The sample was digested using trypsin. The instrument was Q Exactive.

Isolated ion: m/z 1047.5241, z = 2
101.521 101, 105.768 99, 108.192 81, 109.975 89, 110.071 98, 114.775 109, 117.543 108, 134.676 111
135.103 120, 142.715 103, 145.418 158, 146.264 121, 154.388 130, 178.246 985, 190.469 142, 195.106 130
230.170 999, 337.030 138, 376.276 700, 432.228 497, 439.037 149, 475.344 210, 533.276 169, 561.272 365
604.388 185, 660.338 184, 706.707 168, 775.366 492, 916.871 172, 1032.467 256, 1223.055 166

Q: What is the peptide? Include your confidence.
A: [TMT6plex]-SDEVDEQVAC[Carbamidomethyl]QEVK[TMT6plex]
Confidence: firm, 99%

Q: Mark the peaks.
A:
230.170  whole tag
376.276  y1
432.228  b2
475.344  y2
533.276  a3
561.272  b3
604.388  y3
660.338  b4
775.366  b5
1032.467  b7

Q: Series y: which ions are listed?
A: y1, y2 and y3.

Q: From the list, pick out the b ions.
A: b2, b3, b4, b5 and b7.

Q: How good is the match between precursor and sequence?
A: The computed m/z is 1047.5249; the error is therefore -0.8 ppm.